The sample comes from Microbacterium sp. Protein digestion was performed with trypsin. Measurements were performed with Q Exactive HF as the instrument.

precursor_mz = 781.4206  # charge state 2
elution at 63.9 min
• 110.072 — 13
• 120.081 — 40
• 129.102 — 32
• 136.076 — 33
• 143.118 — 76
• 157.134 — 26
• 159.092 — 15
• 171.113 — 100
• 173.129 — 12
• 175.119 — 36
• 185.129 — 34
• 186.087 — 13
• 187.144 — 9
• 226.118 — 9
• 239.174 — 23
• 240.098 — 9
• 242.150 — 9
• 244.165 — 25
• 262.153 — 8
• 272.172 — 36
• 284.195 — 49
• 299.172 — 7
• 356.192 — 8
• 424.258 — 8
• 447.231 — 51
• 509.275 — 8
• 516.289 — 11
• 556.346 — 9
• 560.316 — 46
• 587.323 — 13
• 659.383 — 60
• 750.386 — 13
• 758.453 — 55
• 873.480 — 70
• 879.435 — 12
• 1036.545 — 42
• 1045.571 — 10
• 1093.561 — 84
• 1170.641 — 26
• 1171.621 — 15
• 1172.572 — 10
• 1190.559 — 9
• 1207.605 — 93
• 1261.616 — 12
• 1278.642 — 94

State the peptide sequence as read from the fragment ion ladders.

Taking the precursor at m/z 781.4206 with its charge of 2+, we get a neutral mass of 1560.827 Da.

The y-ion series, read from the C-terminus, with a start of 19.018 (water plus a proton):
y1 175.119: +156.101 = R
y2 262.153: +87.034 = S
y4 447.231: +185.078 = a gap that fits A + N, or G + Q (order open)
y5 560.316: +113.085 = L/I
y6 659.383: +99.067 = V
y7 758.453: +99.070 = V
y8 873.480: +115.027 = D
y9 1036.545: +163.065 = Y
y10 1093.561: +57.016 = G
y11 1207.605: +114.044 = N
y12 1278.642: +71.037 = A
Step from the last y ion to MH+: 283.19 = a stretch of undetermined residues

Series: b; read from: N-terminus; start: a proton (1.007):
b2 171.113: +170.106 = a gap that fits A + V, or G + L/I (order open)
b3 284.195: +113.082 = L/I

What the steps support is [170.106]LANGYDVVL[185.078]SR; they leave the rest open. Leu and Ile weigh the same, so both are written L.

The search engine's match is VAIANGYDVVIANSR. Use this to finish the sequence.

170.106: VA, 170.106 by calculation
185.078: AN, 185.080 by calculation
Peptide mass: 1560.826 Da (calculated).

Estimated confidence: secure, 99%
Identified fragments:
mz,ion
175.12,y1
262.15,y2
447.23,y4
560.32,y5
659.38,y6
758.45,y7
873.48,y8
1036.55,y9
1093.56,y10
1207.61,y11
1278.64,y12
171.11,b2
284.20,b3
1261.62,y12-NH3
509.28,b6-NH3
143.12,a2
157.13,int. AI-CO
185.13,int. AI
186.09,int. AN
299.17,int. IAN
356.19,int. IANG
136.08,Imm-Y